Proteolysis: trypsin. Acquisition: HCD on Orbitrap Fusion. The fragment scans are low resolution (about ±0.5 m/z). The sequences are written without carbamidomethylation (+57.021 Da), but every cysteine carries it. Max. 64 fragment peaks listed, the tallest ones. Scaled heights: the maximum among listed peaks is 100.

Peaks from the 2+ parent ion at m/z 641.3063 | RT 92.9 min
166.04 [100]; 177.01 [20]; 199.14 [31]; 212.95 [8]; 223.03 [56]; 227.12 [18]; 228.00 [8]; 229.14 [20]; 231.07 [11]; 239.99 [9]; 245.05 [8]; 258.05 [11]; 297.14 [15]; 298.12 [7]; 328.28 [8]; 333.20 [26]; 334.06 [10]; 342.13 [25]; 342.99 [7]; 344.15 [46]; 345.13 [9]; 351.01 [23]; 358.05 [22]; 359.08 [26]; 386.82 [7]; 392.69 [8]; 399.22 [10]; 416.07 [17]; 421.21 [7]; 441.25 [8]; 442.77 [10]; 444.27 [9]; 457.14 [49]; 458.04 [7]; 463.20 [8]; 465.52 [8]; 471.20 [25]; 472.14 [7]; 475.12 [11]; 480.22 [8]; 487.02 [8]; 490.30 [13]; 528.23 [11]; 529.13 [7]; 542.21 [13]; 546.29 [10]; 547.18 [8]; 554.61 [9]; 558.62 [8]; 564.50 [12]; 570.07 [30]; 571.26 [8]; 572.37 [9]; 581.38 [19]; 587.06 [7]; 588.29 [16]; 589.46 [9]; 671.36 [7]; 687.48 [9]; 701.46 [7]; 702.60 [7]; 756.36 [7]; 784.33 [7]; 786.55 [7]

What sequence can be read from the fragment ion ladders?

The precursor at m/z 641.3063 with charge 2+ has a neutral mass of 1280.598 Da.

y ladder as read from the C-terminus, with water plus a proton (19.018) as the base:
y1 166.04: +147.02 = F
y2 223.03: +56.99 = G
y3 351.01: +127.98 = K/Q
y4 480.22: +129.21 = E
Remainder from the last y ion to MH+: 801.39 = residues not identified by this step

In the b series, reading runs from the N-terminus and begins at a proton (1.007):
b2 227.12: +226.11 = a gap consistent with E + P, or L/I + L/I
b3 342.13: +115.01 = D
b4 471.20: +129.07 = E

From b 471.20, y 480.22 and the neutral mass: 331.19 = residues not identified by this step

Sequence with mass gaps: [226.11]DE[331.19]E(K/Q)GF.

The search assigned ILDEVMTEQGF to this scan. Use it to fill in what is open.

- IL: calculated 226.168, observed 226.11
- VMT: calculated 331.157, observed 331.19
The whole peptide comes to 1280.596 Da, against 1280.598 measured.

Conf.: confident
Peaks accounted for:
166.04 → y1
199.14 → a2
223.03 → y2
227.12 → b2
342.13 → b3
351.01 → y3
471.20 → b4
472.14 → b4+i
480.22 → y4
784.33 → b7-H2O